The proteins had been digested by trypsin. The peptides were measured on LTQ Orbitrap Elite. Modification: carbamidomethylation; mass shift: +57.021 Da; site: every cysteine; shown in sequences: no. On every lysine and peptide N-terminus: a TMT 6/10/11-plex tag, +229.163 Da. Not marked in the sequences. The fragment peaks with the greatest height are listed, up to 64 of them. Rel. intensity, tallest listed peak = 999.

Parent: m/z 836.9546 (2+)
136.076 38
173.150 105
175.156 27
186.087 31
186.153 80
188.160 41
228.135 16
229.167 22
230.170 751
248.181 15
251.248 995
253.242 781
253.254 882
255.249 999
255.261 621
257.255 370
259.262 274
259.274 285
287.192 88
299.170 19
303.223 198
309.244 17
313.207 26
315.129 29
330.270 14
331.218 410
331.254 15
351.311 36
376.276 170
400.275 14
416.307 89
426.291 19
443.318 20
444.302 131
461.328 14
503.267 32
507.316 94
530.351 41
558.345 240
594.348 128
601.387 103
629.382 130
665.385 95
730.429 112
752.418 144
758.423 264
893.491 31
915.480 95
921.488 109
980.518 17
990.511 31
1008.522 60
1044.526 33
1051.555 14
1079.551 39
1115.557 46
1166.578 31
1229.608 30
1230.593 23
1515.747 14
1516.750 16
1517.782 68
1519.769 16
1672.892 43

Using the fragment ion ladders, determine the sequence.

The precursor is at m/z 836.9546, its charge is 2+, and its neutral mass is 1671.895 Da.

The y ions, taken from the C-terminus, build up from water plus a proton (19.018):
y1 376.276: +357.258 = K(+229.16)
y2 507.316: +131.040 = M
y3 594.348: +87.032 = S
y4 665.385: +71.037 = A
y5 752.418: +87.033 = S
y6 915.480: +163.062 = Y
y7 1044.526: +129.046 = E
y8 1115.557: +71.031 = A
y9 1229.608: +114.051 = N
Difference between MH+ and the last y ion: 443.29 = a gap that could be L/I + T, after taking off the terminal +229.16

Reading the b ions from the N-terminus, with a proton (1.007) as the start:
b1 331.218: +330.211 = T with the terminal +229.16
b2 444.302: +113.084 = L/I
b3 558.345: +114.043 = N
b4 629.382: +71.037 = A
b5 758.423: +129.041 = E
b6 921.488: +163.065 = Y
b7 1008.522: +87.034 = S
b8 1079.551: +71.029 = A
b9 1166.578: +87.027 = S
MH+ less water exceeds the last b ion by 488.31, corresponding to a gap that could be K(+229.16) + M

Spectrum assigned to TINAEYSASMK (calc. 1671.891 Da). Note that the steps do not separate L from I.

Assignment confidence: confident
Assigned peaks: y1 376.276; y2 507.316; y3 594.348; y4 665.385; y5 752.418; y6 915.480; y7 1044.526; y8 1115.557; y9 1229.608; b1 331.218; b2 444.302; b3 558.345; b4 629.382; b5 758.423; b6 921.488; b7 1008.522; b8 1079.551; b9 1166.578; b2-H2O 426.291; b7-H2O 990.511; a1 303.223; a2 416.307; a3 530.351; a4 601.387; a5 730.429; a6 893.491; a8 1051.555; prec 1672.892; internal-INA 299.170; internal-NAE 315.129; imm(Y) 136.076; cleaved tag 230.170